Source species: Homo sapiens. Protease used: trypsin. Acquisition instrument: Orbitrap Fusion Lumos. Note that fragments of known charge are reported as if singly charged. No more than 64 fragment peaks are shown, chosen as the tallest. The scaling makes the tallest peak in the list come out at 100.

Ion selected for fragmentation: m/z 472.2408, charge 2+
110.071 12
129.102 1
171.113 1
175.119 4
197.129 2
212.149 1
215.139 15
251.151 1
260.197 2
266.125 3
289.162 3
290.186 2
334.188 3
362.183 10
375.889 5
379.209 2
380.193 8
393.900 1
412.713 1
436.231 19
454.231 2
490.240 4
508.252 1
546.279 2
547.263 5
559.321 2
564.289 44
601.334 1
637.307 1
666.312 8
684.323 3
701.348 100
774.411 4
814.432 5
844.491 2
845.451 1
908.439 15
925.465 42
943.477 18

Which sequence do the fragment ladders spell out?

The precursor appears at m/z 472.2408 with charge 2+; its neutral mass is 942.467 Da.

In the y series, reading runs from the C-terminus and begins at water plus a proton (19.018):
y1 175.119: +156.101 = R
y2 289.162: +114.043 = N
y3 436.231: +147.069 = F
y4 564.289: +128.058 = Q
y5 701.348: +137.059 = H
y6 814.432: +113.084 = L/I
What is left from the last y ion to MH+: 129.04 = E

Start at 1.007 (a proton) and follow the b series from the N-terminus:
b? 380.193: +379.186 = a gap (residues unknown)
b? 508.252: +128.059 = Q
Gap between the last b ion and the whole peptide (MH+, less water): 417.21 = a gap (residues unknown)

The spectrum is assigned to EIHQFNR, calculated mass 942.467 Da. Telling L from I takes more than these masses.

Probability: 99%
Ions assigned: 701.348 is y5, 564.289 is y4, 436.231 is y3, 943.477 is precursor, 215.139 is a2, 110.071 is immonium H, 362.183 is b3-H2O, 380.193 is b3, 814.432 is y6, 547.263 is y4-NH3, 175.119 is y1, 490.240 is b4-H2O, 684.323 is y5-NH3, 289.162 is y2, 266.125 is int(HQ), 546.279 is y4-H2O, 379.209 is int(IHQ), 508.252 is b4, 251.151 is int(IH), 637.307 is b5-H2O